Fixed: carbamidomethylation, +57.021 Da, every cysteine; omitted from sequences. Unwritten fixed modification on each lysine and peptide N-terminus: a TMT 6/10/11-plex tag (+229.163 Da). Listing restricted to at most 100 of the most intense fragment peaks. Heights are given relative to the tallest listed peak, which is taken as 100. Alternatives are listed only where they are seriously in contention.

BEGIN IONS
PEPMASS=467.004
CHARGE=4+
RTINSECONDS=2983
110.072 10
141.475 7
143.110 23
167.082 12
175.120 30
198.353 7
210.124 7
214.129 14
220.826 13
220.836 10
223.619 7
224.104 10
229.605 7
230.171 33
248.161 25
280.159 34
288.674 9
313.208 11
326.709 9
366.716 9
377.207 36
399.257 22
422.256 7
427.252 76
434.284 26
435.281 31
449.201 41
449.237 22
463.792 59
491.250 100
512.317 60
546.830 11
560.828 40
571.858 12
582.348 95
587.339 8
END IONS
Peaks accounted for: y1 at 175.120 | y5++ at 435.281 | y6++ at 463.792 | y7++ at 512.317 | b1 at 377.207 | b2 at 491.250 | y3-NH3++ at 326.709 | y8-H3PO4++ at 546.830 | y9-H3PO4++ at 582.348 | b2-CH4SO at 427.252 | imm H at 110.072 | cleaved tag at 230.171
Candidates, best first:
#1 M[Oxidation]NIAS[Phospho]PGTVHKR - firm
Modifications: oxidation on M1 and phosphorylation on S5; Calculated monoisotopic mass: 1863.9796 Da; Bonds covered: 6 of 11; Source protein: SNF-related serine/threonine-protein kinase (Snrk, Q8VDU5); Position in protein: 514-525

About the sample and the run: This one is from Mus musculus. Sample conditions: method: TMT labelled, phosphopeptide enrichment, LC-MS/MS. The proteins had been digested by trypsin. The method of fragmentation was HCD.